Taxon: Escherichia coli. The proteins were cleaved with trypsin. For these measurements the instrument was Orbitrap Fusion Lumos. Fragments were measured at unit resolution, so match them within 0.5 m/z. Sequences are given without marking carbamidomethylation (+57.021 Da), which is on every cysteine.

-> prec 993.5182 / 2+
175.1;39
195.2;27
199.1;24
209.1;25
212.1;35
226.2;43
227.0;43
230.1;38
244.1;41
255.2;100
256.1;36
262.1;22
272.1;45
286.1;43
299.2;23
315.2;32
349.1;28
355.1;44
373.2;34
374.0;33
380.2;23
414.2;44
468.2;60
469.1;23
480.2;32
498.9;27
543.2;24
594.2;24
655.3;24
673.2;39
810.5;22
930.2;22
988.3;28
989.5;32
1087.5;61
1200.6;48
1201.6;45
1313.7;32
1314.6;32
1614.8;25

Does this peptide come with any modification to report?
None to report.

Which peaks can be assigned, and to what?
  175.1 y1
  227.0 b2-NH3
  244.1 b2
  272.1 y2
  355.1 b3-H2O
  373.2 b3
  468.2 y4
  469.1 y4 13C
  655.3 b6-H2O
  673.2 b6
  988.3 y9
  1087.5 y10
  1200.6 y11
  1201.6 y11 13C
  1313.7 y12
  1314.6 y12 13C

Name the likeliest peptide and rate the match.
1. DKEGNEIIVASNFTPVPR, very high

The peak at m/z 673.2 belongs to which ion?
m/z 673.2 = b6; the first 6 residues (DKEGNE), charge 1+.

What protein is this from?
1,4-alpha-glucan branching enzyme GlgB (glgB, Q8X6X6), residues 645 to 662.